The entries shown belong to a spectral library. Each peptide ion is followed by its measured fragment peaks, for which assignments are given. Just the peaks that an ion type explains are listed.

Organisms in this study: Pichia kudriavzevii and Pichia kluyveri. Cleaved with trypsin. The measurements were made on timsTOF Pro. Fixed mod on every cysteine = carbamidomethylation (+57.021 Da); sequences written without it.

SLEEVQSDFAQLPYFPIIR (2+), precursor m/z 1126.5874
peak 288.200 3 "y2"
peak 330.168 3 "b3"
peak 441.196 5 "b4-H2O"
peak 459.215 13 "b4"
peak 498.340 57 "y4"
peak 558.279 18 "b5"
peak 645.408 17 "y5"
peak 668.321 4 "b6-H2O"
peak 686.342 6 "b6"
peak 773.372 12 "b7"
peak 808.475 5 "y6"
peak 847.948 9 "y14 2+"
peak 870.385 2 "b8-H2O"
peak 888.396 8 "b8"
peak 888.980 2 "y15-NH3 2+"
peak 905.525 100 "y7"
peak 1018.445 2 "b9-NH3"
peak 1018.613 15 "y8"
peak 1035.469 10 "b9"
peak 1088.494 2 "b10-H2O"
peak 1106.501 7 "b10"
peak 1117.580 8 "p-H2O 2+"
peak 1146.669 13 "y9"
peak 1216.545 5 "b11-H2O"
peak 1217.702 8 "y10"
peak 1234.560 10 "b11"
peak 1329.638 5 "b12-H2O"
peak 1347.643 27 "b12"
Match probability: 0.99

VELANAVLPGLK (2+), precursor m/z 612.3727
peak 201.125 3 "a2"
peak 229.117 13 "b2"
peak 243.136 2 "int EL"
peak 268.164 3 "int LPG"
peak 285.153 3 "int NAV"
peak 314.170 3 "int ELA"
peak 342.201 23 "b3"
peak 356.192 2 "int ANAV"
peak 370.205 5 "int LANA"
peak 385.241 3 "a4"
peak 413.236 7 "b4"
peak 414.272 77 "y4"
peak 498.315 10 "y10 2+"
peak 510.253 11 "b5-NH3"
peak 527.281 8 "b5"
peak 527.355 50 "y5"
peak 562.835 5 "y11 2+"
peak 570.320 3 "a6"
peak 580.309 2 "b6-H2O"
peak 581.292 10 "b6-NH3"
peak 598.319 18 "b6"
peak 603.367 6 "p-H2O 2+"
peak 603.859 3 "p-NH3 2+"
peak 626.422 60 "y6"
peak 680.360 8 "b7-NH3"
peak 697.387 13 "b7"
peak 697.460 53 "y7"
peak 782.480 3 "a8"
peak 793.444 5 "b8-NH3"
peak 794.469 6 "y8-NH3"
peak 810.473 5 "b8"
peak 811.502 100 "y8"
peak 865.519 9 "y9-NH3"
peak 882.539 95 "y9"
peak 978.594 6 "y10-NH3"
peak 995.624 68 "y10"
peak 1107.647 3 "y11-NH3"
peak 1124.662 7 "y11"
peak 1125.668 7 "y11 isotope"
Match probability: 0.99

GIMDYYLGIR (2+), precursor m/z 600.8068
peak 247.075 5 "int MD"
peak 302.152 4 "b3"
peak 328.193 4 "y3-NH3"
peak 345.222 16 "y3"
peak 458.312 16 "y4"
peak 515.750 9 "y8 2+"
peak 555.246 2 "int DYYL"
peak 604.353 5 "y5-NH3"
peak 621.372 51 "y5"
peak 784.436 66 "y6"
peak 899.460 100 "y7"
peak 1012.494 4 "y8-H2O"
peak 1013.473 2 "y8-NH3"
peak 1030.504 77 "y8"
Match probability: 0.99